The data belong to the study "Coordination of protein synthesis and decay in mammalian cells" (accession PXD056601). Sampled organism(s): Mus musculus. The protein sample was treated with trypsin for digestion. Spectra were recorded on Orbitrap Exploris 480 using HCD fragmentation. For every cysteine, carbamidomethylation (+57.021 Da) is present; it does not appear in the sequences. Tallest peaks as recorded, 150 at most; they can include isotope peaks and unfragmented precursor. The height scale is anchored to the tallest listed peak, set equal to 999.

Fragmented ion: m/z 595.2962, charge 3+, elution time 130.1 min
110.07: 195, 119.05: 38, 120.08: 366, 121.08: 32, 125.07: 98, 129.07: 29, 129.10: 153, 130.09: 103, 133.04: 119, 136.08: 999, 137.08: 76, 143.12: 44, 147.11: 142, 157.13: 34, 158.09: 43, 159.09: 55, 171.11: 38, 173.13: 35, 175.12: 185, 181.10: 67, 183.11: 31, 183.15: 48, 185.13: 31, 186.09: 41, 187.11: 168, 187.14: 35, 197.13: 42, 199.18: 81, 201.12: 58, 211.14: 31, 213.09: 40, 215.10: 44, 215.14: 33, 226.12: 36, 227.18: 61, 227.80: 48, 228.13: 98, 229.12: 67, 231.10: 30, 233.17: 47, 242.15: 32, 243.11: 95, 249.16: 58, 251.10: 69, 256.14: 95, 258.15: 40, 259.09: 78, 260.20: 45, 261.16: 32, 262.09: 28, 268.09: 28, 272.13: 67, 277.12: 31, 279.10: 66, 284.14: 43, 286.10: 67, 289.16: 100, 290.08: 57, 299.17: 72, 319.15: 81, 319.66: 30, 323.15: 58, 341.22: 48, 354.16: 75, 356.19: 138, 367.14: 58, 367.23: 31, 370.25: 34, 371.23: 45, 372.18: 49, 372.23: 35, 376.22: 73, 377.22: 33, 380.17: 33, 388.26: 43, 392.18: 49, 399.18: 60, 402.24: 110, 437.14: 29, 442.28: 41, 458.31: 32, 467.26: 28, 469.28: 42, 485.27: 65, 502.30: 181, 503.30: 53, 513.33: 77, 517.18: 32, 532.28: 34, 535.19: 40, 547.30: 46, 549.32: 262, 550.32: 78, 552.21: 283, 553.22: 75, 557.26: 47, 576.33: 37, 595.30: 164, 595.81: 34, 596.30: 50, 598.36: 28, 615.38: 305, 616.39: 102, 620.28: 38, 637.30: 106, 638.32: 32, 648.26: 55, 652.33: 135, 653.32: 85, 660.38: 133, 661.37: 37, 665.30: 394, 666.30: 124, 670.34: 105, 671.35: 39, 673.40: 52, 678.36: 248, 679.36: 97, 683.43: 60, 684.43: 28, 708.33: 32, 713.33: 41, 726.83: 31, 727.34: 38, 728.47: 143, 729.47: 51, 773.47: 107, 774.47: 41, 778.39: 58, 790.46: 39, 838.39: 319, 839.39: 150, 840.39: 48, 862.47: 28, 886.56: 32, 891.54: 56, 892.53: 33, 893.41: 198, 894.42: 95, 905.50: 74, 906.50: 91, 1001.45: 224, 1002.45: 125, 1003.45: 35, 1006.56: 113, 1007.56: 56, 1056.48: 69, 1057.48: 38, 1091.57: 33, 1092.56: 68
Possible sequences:
- EELLNALYCEFINR - high
PTMs: only the fixed ones
Chemical formula: C79H122N20O25S
Monoisotopic mass: 1782.8611 Da
Error: +3.2 ppm
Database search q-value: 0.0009
Protein match: Transcription elongation factor SPT6 (Supt6h, Q62383)
Protein positions: 952-965
Species: Mus musculus
Observed mass: 1782.867 Da
Order taken from the database: L4-A6
Peak labels: imm. Y at 136.08 | imm. F at 120.08 | y_6 at 838.39 | y_4 at 549.32 | y_5 at 678.36 | y_7 at 1001.45 | y_1 at 175.12 | y_6 isotope at 839.39 | b_6-H2O at 652.33 | y_7 isotope at 1002.45 | imm. C(cam) at 133.04 | y_3 at 402.24 | b_6 at 670.34 | y_2 at 289.16 | y_5 isotope at 679.36 | y_4 isotope at 550.32 | b_2 at 259.09 | imm. Y isotope at 137.08 | b_3-H2O at 354.16 | int(LNA) at 299.17 | y_2-NH3 at 272.13 | b_3 at 372.18 | y_6 2nd isotope at 840.39 | int(LLN) at 341.22 | y_1-NH3 at 158.09 | b_6 isotope at 671.35 | y_7 2nd isotope at 1003.45 | imm. F isotope at 121.08 | a_2 at 231.10